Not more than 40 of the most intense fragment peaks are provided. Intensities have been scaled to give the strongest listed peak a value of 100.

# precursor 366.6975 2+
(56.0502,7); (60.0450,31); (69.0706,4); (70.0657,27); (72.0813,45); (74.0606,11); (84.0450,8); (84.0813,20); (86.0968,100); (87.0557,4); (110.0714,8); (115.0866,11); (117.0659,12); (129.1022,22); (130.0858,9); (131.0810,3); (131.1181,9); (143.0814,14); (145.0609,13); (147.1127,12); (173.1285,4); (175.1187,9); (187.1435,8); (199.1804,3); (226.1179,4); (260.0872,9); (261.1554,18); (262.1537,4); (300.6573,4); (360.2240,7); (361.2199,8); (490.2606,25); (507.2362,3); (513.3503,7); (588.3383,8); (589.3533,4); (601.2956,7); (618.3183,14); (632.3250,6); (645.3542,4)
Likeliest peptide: SGDLVNK (near certain)
PTMs: none
Theoretical neutral mass: 731.3814 Da
From protein: Arrestin-related trafficking adapter 6 (ALY1, P36117)
Protein positions: 449-455
Matched peaks:
60.05	a1
72.08	imm. V
84.08	imm. K-NH3
86.10	imm. L/I
87.06	imm. N
117.07	a2
129.10	y1-H2O
130.09	y1-NH3
145.06	b2
147.11	y1
260.09	b3
261.16	y2
360.22	y3
588.34	y5
645.35	y6

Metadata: Species: Saccharomyces cerevisiae. Sample conditions: material: whole cell lysate, affinity pulldown eluate; medium: YPD; time: mid-exponential phase. The proteins underwent trypsin digestion. The instrument was Q Exactive.